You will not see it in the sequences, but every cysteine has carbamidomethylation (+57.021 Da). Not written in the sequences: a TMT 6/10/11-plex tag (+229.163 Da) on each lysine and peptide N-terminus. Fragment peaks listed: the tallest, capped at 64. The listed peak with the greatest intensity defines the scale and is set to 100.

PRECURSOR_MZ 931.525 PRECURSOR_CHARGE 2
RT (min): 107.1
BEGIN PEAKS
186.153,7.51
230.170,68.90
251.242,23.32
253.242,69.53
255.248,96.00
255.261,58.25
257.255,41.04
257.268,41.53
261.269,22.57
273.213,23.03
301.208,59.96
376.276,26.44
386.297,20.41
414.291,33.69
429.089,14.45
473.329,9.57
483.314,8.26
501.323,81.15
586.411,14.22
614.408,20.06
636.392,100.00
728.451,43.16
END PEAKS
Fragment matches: {"230.170": "whole tag", "273.213": "a1", "301.208": "b1", "376.276": "y1", "386.297": "a2", "414.291": "b2", "473.329": "a3", "483.314": "b3-H2O", "501.323": "b3", "586.411": "a4", "614.408": "b4", "636.392": "y3", "728.451": "b5"}
Candidate: AISINPDSAQPYK - confident, 99%
Modified residues: only the fixed ones
Formula: C78[13C]8H138N18[15N]2O25
Calculated monoisotopic mass: 1861.0351 Da
Matched intensity: 58%
Bond coverage: 7 of 12
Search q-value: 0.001
Protein match: ST13 Hsp70 interacting protein (A0A3Q2E096)
Taxon: Cyprinodon variegatus
Precursor neutral mass: 1861.035 Da
Residues whose order the peaks leave open: P6-Q10, P11-Y12

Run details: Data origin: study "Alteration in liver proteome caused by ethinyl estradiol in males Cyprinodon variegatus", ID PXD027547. Sampled organism(s): Cyprinodon variegatus. Experimental condition: run type: fraction series; material: liver; sex: male; TMT mix: 5 ethinyl estradiol 100 ng/L pools and 5 solvent control (DMSO) pools; time: 7 days exposure. Cleavage enzyme: trypsin. The instrument was LTQ Orbitrap Elite.